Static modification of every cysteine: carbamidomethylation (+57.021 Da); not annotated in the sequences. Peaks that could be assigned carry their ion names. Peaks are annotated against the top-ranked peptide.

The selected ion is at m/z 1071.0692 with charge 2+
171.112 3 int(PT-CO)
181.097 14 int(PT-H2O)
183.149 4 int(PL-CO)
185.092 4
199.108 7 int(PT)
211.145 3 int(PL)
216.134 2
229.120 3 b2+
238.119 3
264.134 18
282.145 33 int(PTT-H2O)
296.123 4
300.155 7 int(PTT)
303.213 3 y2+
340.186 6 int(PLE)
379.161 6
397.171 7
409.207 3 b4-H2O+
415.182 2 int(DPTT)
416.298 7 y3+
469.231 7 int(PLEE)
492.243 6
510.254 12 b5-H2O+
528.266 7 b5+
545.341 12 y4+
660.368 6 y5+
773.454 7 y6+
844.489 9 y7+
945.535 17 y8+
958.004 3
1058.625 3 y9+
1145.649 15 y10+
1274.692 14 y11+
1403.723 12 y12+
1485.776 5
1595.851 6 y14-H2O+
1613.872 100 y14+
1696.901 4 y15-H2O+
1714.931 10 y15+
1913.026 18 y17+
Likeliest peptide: IDPTTPLEESITALDEIRK
Reliability: confident, 99%
PTMs: none
Calculated mass: 2140.1263 Da
Precursor error: -1.2 ppm
Bonds covered: 14 of 18
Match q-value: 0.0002

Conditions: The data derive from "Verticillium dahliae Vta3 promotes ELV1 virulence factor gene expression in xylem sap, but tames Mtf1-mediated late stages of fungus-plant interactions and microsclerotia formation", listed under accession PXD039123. Sample origin: Verticillium dahliae JR2. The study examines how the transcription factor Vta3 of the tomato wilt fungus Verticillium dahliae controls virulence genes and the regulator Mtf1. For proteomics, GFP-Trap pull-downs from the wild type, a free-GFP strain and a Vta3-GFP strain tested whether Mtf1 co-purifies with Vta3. Recorded for this sample: strain: JR2; material: mycelium; medium: potato dextrose medium; time: 5 days growth; extract: GFP-Trap pull-down eluate. Cleavage enzyme: trypsin. Acquired on Q Exactive HF. The peak lists were processed by MaxQuant, which moves fragments of known charge to their 1+ m/z.